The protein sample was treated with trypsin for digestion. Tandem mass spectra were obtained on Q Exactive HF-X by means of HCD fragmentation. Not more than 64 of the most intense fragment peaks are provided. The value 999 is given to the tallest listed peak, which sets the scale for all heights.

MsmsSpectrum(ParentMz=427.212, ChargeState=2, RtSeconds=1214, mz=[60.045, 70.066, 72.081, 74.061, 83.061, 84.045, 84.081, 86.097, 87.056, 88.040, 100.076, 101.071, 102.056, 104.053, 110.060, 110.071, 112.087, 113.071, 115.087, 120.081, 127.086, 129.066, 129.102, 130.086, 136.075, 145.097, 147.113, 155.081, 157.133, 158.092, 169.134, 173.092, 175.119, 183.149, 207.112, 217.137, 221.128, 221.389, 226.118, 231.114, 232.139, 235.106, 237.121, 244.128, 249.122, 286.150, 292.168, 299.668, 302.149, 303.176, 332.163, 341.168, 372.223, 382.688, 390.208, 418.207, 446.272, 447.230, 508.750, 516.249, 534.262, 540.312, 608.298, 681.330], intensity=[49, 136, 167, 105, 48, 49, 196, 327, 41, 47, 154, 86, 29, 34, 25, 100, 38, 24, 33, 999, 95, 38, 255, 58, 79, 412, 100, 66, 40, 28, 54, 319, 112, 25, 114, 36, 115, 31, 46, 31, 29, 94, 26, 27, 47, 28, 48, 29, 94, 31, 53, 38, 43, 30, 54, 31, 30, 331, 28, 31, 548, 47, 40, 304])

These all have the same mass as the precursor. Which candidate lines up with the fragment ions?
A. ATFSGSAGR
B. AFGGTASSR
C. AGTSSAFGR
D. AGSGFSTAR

A, namely ATFSGSAGR.

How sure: 0.99
Matched peaks:
y1	175.119
y2	232.139
y3	303.176
y4	390.208
y5	447.230
y6	534.262
y7	681.330
y7^2	341.168
b2	173.092
y1-NH3	158.092
y3-NH3	286.150
y6-H2O	516.249
y7-H2O^2	332.163
y8-H2O^2	382.688
b2-H2O	155.081
b3-H2O	302.149
a2	145.097
a3	292.168
precursor-H2O^2	418.207
AG-CO internal	101.071
AG internal	129.066
FS-CO internal	207.112
TF-CO internal	221.128
TF-H2O internal	231.114
FS internal	235.106
TF internal	249.122
Imm-S	60.045
Imm-T	74.061
Imm-R-NH3	112.087
Imm-F	120.081